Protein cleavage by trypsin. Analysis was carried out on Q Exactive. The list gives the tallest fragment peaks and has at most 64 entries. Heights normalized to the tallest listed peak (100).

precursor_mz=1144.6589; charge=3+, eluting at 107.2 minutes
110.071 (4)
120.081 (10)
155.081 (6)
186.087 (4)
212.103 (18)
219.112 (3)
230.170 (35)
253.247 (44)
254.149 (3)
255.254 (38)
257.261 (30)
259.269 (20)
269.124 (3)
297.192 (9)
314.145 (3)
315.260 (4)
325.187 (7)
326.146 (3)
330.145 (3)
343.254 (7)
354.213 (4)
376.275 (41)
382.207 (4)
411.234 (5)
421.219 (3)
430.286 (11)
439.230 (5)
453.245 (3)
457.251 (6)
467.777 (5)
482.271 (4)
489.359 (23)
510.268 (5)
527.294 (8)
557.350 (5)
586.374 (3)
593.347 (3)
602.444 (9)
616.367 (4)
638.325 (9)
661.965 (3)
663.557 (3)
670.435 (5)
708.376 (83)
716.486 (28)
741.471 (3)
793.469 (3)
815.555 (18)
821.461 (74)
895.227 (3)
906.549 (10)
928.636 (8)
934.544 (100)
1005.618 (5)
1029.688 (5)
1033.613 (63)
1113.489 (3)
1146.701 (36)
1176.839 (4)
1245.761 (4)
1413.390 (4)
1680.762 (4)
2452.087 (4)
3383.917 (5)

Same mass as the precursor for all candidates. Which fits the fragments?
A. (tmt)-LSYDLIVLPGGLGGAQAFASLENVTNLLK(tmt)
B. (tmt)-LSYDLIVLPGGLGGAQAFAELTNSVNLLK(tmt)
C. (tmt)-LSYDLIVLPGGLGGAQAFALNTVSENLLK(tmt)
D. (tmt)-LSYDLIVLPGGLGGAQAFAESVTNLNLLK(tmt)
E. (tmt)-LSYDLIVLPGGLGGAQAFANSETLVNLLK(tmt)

Answer: E
Per candidate, the matched b and y ions number 12 for A, 13 for B, 12 for C, 12 for D and 16 for E.

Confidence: very strong, 99%
Annotated peaks:
- immonium F, 120.081
- int(PG), 155.081
- int(AN), 186.087
- int(PGG), 212.103
- int(AF), 219.112
- whole tag, 230.170
- int(GGAQ), 314.145
- a1, 315.260
- int(LPGG), 325.187
- b1, 343.254
- y1, 376.275
- int(PGGLG), 382.207
- b2, 430.286
- int(PGGLGG), 439.230
- y2, 489.359
- b3, 593.347
- y3, 602.444
- b4, 708.376
- y4, 716.486
- a5, 793.469
- y5, 815.555
- b5, 821.461
- a6, 906.549
- y6, 928.636
- b6, 934.544
- a7, 1005.618
- y7, 1029.688
- b7, 1033.613
- b8, 1146.701
- y9, 1245.761